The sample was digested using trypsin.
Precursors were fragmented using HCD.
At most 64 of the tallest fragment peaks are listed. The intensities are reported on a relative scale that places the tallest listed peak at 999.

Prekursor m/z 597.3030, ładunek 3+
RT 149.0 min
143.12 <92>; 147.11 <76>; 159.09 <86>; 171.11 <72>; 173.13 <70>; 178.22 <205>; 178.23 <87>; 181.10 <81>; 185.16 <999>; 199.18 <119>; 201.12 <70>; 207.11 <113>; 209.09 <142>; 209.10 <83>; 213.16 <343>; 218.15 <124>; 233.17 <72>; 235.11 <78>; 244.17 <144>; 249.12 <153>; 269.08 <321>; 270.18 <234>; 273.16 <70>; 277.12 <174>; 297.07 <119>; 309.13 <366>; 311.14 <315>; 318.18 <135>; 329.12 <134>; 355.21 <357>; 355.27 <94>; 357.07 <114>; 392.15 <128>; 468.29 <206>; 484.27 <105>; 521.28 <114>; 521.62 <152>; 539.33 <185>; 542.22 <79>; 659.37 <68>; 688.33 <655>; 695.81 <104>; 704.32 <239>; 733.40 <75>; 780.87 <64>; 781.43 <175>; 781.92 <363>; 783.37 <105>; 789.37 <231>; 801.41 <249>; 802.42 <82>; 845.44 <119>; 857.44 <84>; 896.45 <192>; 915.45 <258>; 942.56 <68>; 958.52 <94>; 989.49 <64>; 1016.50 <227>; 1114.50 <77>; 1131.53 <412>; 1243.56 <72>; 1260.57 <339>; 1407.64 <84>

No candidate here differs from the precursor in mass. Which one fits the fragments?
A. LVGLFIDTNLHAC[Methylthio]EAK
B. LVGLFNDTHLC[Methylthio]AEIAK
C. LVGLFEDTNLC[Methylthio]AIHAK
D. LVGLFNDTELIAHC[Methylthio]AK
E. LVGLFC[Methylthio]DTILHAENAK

C, i.e. LVGLFEDTNLC[Methylthio]AIHAK. For the b and y ions, the match counts are 8 for A, 8 for B, 18 for C, 11 for D and 8 for E.

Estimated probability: 99%
Peak labels: 147.11 = y1, 218.15 = y2, 355.21 = y3, 468.29 = y4, 539.33 = y5, 688.33 = y6, 801.41 = y7, 915.45 = y8, 1016.50 = y9, 1131.53 = y10, 1260.57 = y11, 1407.64 = y12, 704.32 = y12^2, 789.37 = y14^2, 213.16 = b2, 270.18 = b3, 659.37 = b6, 989.49 = b9, 201.12 = y2-NH3, 1114.50 = y10-NH3, 695.81 = y12-NH3^2, 857.44 = b8-H2O, 185.16 = a2, 143.12 = internal-GL-CO, 171.11 = internal-GL, 209.10 = internal-HA, 249.12 = internal-FE-CO, 277.12 = internal-FE, 318.18 = internal-GLF, 392.15 = internal-FED